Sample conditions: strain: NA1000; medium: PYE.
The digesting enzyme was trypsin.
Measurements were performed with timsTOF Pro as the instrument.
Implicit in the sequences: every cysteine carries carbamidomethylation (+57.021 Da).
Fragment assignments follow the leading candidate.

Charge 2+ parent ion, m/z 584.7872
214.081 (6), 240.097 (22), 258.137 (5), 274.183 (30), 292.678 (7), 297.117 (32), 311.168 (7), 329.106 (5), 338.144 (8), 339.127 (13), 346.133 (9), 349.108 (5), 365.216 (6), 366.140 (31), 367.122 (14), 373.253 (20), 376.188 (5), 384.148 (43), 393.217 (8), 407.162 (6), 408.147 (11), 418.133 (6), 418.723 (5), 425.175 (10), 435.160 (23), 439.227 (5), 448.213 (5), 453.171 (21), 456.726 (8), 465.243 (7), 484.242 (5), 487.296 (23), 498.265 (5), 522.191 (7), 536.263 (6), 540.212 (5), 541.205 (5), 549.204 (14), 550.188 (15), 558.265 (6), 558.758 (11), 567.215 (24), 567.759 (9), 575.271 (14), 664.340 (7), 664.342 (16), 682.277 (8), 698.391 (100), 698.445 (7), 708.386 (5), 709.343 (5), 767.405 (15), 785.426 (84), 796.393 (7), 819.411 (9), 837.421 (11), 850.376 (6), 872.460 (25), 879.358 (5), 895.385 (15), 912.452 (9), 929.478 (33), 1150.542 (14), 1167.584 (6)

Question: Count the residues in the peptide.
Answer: It has 11 residues.

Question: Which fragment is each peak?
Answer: 240.097 = b2+, 274.183 = y2+, 292.678 = y5++, 297.117 = b3+, 311.168 = int. PNV, 346.133 = int. GSSN, 366.140 = b4-H2O+, 367.122 = b4-NH3+, 373.253 = y3+, 384.148 = b4+, 393.217 = y7++, 453.171 = b5-H2O+, 456.726 = y9-NH3++, 465.243 = y9++, 487.296 = y4+, 567.215 = b6-H2O+, 682.277 = b7+, 698.391 = y6+, 767.405 = y7-H2O+, 785.426 = y7+, 872.460 = y8+, 895.385 = b9+, 912.452 = y9-NH3+, 929.478 = y9+

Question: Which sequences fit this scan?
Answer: [-17.0265]-QQGSSNPNVVR
Chance of being right: 0.99

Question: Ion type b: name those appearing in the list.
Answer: b2, b3, b4, b7 and b9.

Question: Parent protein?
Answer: TonB-dependent outer membrane receptor (CCNA_01034, A0A0H3C8G9), residues 881 to 891.

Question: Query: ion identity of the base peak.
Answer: Identity of m/z 698.391: y6+ - the last 6 residues (NPNVVR), charge 1+.